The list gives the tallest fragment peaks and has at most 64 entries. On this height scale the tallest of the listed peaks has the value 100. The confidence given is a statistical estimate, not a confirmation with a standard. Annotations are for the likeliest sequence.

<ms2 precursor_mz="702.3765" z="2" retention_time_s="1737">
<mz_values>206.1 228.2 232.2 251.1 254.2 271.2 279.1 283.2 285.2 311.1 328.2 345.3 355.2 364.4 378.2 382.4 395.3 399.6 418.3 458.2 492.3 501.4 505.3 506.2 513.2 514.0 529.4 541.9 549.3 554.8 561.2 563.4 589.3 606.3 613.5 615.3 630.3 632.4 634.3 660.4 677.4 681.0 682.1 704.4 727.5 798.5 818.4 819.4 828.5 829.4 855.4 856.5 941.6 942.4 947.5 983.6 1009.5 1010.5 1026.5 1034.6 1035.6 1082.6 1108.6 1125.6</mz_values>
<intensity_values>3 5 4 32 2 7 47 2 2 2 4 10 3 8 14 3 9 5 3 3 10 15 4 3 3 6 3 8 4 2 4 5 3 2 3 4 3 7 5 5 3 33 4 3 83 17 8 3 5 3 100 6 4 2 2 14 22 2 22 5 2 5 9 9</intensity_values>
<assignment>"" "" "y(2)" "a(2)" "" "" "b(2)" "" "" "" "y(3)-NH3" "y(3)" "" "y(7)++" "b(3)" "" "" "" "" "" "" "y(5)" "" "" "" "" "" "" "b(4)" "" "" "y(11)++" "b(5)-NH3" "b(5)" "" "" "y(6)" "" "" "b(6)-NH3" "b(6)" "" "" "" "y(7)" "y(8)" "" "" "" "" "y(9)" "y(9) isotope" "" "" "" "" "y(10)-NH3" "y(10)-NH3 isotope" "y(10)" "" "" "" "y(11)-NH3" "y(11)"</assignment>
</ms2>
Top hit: MFVK(carb)GAPEGVLGR
P(correct): 0.90
PTMs: carbamylation on K4; Elemental formula: C62H102N18O17S; Intensity explained: 67%; Bond coverage: 9 of 12; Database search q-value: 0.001; Protein: Calcium-transporting ATPase (sca-1, G5EEK8); Organism: Caenorhabditis elegans; Measured neutral mass: 1402.738 Da

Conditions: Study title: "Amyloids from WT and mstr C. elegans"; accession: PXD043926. Sample source (organism): Caenorhabditis elegans. Young adult worms homogenized in NP-40 lysis buffer, Benzonase-treated; insoluble pellet washed, amyloids recovered in water washes and salted out with 200 mM NaCl; trypsin and chymotrypsin digestion; Orbitrap Fusion Lumos LC-MS/MS. Enzyme used for proteolysis: trypsin. Fragmentation was carried out by HCD, with Orbitrap Fusion Lumos as the instrument. Fragment m/z values are accurate only to about 0.5.